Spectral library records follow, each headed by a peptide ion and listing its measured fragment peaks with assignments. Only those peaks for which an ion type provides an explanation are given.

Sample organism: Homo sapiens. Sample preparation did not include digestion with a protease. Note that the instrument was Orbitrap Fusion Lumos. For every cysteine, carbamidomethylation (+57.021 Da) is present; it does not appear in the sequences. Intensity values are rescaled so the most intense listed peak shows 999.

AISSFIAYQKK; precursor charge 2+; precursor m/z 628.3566
1071.580;999 = y9
1255.703;562 = precursor
157.133;266 = a2
984.549;179 = y8
750.450;156 = y6
637.365;142 = y5
897.517;129 = y7
185.128;82 = b2
566.329;51 = y4
272.161;37 = b3
129.102;36 = y1-H2O
592.836;32 = y10²⁺
488.249;32 = b5-H2O
506.261;30 = b5
1053.571;30 = y9-H2O
275.207;30 = y2
341.182;29 = b4-H2O
449.263;28 = y7²⁺
403.265;19 = y3
322.139;18 = internal SSF
304.129;17 = internal SSF-H2O
690.376;17 = b7
254.149;15 = b3-H2O
478.264;13 = a5
257.160;12 = internal QK
147.113;10 = y1
Conf.: firm

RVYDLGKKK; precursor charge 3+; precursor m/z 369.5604
534.267;999 = b4
460.324;366 = y4
129.102;318 = y1-H2O
573.408;214 = y5
419.239;197 = b3
1106.665;188 = precursor
256.176;160 = b2
136.076;150 = immonium Y
275.207;106 = y2
186.123;103 = internal GK
517.240;86 = b4-NH3
257.197;67 = y2-H2O
832.467;66 = b7
391.245;60 = a3
228.182;58 = a2
704.372;57 = b6
442.313;56 = y4-H2O
147.113;46 = y1
314.218;45 = internal GKK
960.560;35 = b8
403.302;34 = y3
647.351;33 = b5
130.086;33 = y1-NH3
443.294;31 = y4-NH3
688.434;30 = y6
279.097;25 = internal YD
556.381;25 = y5-NH3
Conf.: firm

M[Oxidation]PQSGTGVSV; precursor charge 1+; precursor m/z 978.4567
914.455;999 = precursor-CH4SO
373.153;765 = b3
245.094;685 = b2
831.418;562 = y9
453.204;543 = b5-CH4SO
710.343;532 = b8-CH4SO
181.096;431 = b2-CH4SO
309.155;430 = b3-CH4SO
460.186;430 = b4
554.256;351 = b6-CH4SO
600.243;345 = b6-H2O
313.149;337 = internal PQS
396.186;335 = b4-CH4SO
611.278;312 = b7-CH4SO
774.339;287 = b8
471.217;277 = internal PQSGT
517.205;269 = b5
101.071;265 = immonium Q
960.449;233 = precursor-H2O
675.271;227 = b7
205.117;219 = y2
217.100;218 = a2
Conf.: firm